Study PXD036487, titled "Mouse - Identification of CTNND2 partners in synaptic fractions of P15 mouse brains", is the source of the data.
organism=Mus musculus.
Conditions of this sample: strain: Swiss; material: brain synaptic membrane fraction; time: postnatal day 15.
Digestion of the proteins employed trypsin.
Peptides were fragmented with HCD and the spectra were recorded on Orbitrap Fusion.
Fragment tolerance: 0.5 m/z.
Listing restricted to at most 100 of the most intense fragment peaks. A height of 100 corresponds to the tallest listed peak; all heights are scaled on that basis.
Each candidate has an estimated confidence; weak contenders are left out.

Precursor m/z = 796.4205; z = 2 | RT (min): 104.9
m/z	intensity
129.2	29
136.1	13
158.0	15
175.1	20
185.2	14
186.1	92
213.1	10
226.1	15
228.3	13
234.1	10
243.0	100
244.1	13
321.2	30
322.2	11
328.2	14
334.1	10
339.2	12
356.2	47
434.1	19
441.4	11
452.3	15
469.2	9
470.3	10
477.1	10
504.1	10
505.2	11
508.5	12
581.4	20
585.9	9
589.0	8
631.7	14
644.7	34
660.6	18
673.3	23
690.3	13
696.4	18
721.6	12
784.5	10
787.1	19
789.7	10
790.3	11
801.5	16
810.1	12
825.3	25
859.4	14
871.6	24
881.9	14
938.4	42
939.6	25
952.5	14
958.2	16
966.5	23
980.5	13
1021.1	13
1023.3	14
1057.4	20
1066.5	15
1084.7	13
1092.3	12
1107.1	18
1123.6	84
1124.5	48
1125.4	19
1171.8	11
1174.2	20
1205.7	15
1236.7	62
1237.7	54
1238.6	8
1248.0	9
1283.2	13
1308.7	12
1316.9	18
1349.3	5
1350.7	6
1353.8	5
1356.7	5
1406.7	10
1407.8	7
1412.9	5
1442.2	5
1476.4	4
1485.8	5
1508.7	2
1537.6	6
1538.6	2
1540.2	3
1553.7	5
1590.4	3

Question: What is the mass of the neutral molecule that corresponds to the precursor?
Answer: With 1.00728 as the proton mass, (m/z − 1.00728) × 2 = 1590.826 Da.

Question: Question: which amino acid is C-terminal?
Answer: K, lysine.

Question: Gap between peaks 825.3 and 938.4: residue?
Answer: Peak-to-peak difference 113.1; matches leucine or isoleucine (L/I), residue mass 113.1.

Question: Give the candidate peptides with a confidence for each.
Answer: {"NAGLLGQLEDFISSK": "99%"}

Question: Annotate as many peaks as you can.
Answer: {"y1-H2O": 129.2, "a2": 158.0, "b2": 186.1, "b3-NH3": 226.1, "y2": 234.1, "b3": 243.0, "y3": 321.2, "a4": 328.2, "b4-NH3": 339.2, "b4": 356.2, "y4": 434.1, "b5-NH3": 452.3, "b5": 469.2, "y5": 581.4, "y6": 696.4, "y7": 825.3, "y8": 938.4, "y8 M+1": 939.6, "y9": 1066.5, "y10": 1123.6, "y10 M+1": 1124.5, "y11": 1236.7, "y11 M+1": 1237.7, "y13": 1406.7, "y13 M+1": 1407.8}